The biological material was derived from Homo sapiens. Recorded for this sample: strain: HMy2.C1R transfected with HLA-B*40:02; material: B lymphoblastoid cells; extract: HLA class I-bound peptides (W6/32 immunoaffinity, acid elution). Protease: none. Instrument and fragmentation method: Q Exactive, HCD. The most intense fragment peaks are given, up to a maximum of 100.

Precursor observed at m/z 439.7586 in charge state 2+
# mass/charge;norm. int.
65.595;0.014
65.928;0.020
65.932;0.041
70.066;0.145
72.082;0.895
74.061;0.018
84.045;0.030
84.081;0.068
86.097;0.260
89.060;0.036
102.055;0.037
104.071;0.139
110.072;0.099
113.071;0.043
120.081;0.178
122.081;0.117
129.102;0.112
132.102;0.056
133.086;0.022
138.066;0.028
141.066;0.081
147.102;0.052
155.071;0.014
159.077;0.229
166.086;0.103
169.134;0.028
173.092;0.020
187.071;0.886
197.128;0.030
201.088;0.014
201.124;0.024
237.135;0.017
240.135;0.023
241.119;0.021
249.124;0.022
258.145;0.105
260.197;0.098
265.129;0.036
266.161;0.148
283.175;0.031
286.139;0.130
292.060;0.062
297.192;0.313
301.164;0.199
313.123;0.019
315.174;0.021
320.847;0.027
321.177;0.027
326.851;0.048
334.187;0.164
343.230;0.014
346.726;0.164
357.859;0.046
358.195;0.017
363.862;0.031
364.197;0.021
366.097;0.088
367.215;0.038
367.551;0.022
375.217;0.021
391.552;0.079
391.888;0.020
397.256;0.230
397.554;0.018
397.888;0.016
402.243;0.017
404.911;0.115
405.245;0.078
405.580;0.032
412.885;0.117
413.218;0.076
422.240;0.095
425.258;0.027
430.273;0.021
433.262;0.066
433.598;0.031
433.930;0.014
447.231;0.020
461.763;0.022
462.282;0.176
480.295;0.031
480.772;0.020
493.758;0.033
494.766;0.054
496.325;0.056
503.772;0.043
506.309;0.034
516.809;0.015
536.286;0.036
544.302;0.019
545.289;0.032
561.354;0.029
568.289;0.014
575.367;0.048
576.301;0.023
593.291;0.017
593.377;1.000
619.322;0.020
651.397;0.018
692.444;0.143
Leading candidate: GEVPVHKL
Assignment confidence: 99%
Modifications: none
Formula: C40H67N11O11
Monoisotopic mass: 877.5022 Da
Intensity explained: 63%
Measured neutral mass: 877.503 Da
Stretches of unproven order: G1-E2
Assigned peaks: 132.10 y1, 260.20 y2, 397.26 y3, 496.33 y4, 593.38 y5, 297.19 y5^2, 692.44 y6, 346.73 y6^2, 187.07 b2, 286.14 b3, 619.32 b6, 402.24 y7-H2O^2, 159.08 a2, 258.15 a3, 169.13 int. VP-CO, 197.13 int. VP, 237.14 int. VH, 266.16 int. HK, 334.19 int. PVH, 462.28 int. PVHK, 70.07 immonium P, 72.08 immonium V, 84.05 immonium E-H2O, 84.08 immonium K-NH3, 86.10 immonium L/I, 102.06 immonium E, 110.07 immonium H